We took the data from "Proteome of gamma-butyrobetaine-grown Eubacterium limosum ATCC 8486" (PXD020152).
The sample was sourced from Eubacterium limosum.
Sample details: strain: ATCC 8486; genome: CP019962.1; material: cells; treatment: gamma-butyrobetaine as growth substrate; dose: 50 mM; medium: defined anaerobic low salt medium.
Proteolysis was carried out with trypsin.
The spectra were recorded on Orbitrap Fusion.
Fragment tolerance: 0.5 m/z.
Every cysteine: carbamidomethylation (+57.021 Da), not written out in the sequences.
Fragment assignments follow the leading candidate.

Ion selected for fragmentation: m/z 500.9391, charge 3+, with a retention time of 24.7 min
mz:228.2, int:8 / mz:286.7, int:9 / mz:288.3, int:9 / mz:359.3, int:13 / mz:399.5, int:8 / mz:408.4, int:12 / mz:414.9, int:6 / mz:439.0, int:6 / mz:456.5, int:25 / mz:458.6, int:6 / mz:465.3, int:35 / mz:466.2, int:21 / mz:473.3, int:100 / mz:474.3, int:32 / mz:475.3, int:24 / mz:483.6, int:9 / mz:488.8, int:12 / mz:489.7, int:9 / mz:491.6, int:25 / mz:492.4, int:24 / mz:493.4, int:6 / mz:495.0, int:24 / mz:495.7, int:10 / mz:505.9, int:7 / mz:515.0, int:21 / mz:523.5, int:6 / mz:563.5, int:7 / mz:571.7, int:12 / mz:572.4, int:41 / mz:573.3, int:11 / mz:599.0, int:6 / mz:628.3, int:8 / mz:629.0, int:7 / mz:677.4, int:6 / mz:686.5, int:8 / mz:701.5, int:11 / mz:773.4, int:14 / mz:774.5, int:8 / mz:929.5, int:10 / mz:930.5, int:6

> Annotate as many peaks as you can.
  228.2 b2
  286.7 y5++
  288.3 y2
  359.3 y3
  408.4 y7++
  456.5 b8-H2O++ or b4
  465.3 b8++
  473.3 y4
  474.3 y4 isotope
  495.0 parent-H2O+++
  505.9 b9-H2O++
  515.0 b9++
  523.5 y9++
  571.7 b10++
  572.4 y5
  573.3 y5 isotope
  628.3 y11-H2O++
  686.5 b6
  701.5 y12++ or y6
  929.5 b8
  930.5 b8 isotope

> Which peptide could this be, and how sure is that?
VKDLTENEVNALR
Confidence in the match: confident